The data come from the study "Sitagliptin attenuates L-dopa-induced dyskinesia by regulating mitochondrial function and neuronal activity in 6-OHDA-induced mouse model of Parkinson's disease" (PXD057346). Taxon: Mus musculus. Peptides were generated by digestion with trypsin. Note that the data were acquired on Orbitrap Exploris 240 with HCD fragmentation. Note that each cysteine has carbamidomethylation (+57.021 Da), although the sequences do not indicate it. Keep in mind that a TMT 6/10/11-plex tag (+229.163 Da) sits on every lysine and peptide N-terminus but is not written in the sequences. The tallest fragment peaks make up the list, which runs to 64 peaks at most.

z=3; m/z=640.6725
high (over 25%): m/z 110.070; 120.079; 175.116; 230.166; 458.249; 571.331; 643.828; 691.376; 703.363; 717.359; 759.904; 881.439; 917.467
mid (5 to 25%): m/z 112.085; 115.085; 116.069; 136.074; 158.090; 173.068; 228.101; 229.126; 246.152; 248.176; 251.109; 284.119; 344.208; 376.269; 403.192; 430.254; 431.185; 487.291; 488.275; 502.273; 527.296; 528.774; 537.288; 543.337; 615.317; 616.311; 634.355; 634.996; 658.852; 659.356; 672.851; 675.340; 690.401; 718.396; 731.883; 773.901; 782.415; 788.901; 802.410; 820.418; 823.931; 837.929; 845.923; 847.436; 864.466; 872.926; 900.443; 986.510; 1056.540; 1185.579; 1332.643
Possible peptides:
1. NNLFERPEGFLQAR	99%
Mods: only the fixed ones; Precursor mass error: -13.5 ppm; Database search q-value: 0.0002; From protein: DENN domain containing 4A (Dennd4a, E9Q8V6); Residues whose order the peaks leave open: none
Peak identities: 917.467 [y8], 120.079 [F immonium], 175.116 [y1], 691.376 [y6], 458.249 [b2], 571.331 [b3], 717.359 [b10 2+], 230.166 [whole tag], 643.828 [b9 2+], 718.396 [b4], 158.090 [y1-NH3], 837.929 [b12 2+], 820.418 [y7], 847.436 [b5], 773.901 [b11 2+], 543.337 [a3], 615.317 [b8 2+], 1185.579 [y10-NH3], 112.085 [R-NH3 immonium], 1332.643 [y11-NH3], 502.273 [b6 2+], 986.510 [b6-NH3], 634.996 [precursor-NH3 3+], 731.883 [y12 2+], 344.208 [b1], 1056.540 [y9-NH3], 537.288 [y9 2+], 284.119 [PEG internal], 246.152 [y2], 528.774 [y9-NH3 2+], 675.340 [y11 2+], 430.254 [a2], 802.410 [y7-H2O], 788.901 [y13 2+], 634.355 [y5], 900.443 [y8-NH3], 431.185 [PEGF internal], 690.401 [a4], 487.291 [y4], 229.126 [y2-NH3]